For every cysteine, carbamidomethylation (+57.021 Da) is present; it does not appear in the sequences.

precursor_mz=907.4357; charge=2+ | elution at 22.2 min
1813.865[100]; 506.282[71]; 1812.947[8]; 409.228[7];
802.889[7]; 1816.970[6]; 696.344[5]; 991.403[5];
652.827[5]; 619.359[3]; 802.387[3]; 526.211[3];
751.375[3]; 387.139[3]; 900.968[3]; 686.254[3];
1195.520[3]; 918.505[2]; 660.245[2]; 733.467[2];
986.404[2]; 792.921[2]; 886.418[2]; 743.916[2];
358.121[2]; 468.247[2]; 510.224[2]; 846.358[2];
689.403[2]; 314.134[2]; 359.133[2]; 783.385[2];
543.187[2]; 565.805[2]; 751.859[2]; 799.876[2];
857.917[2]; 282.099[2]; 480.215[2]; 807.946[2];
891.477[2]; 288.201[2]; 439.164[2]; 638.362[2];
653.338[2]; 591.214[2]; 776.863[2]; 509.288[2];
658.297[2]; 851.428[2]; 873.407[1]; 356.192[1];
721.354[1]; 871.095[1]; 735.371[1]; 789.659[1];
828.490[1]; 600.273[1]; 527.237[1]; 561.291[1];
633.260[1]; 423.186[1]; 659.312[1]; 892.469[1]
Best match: (-17.03)-QVPDSPECWLIPPHR
Chance of being right: 0.90
Formula: C82H120N22O23S
Calculated monoisotopic mass: 1812.8617 Da
Intensity explained: 65%
Species: Akkermansia muciniphila
Measured neutral mass: 1812.857 Da
Ions assigned: y3 +PHR at 409.23 | y4 +P at 506.28 | y5 +I at 619.36 | y10++ at 652.83 | y11++ +S at 696.34 | y13++ +PD at 802.39 | b4 at 423.19 | b5 +S at 510.22 | b10 at 1195.52 | parent at 1813.87 | int. SPE at 314.13 | int. PDSPE at 526.21

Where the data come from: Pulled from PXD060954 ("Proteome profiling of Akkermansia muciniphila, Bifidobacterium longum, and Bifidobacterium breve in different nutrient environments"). Material from Akkermansia muciniphila ATCC BAA-835 was analysed. enzyme=trypsin. Instrument for these spectra: timsTOF Pro.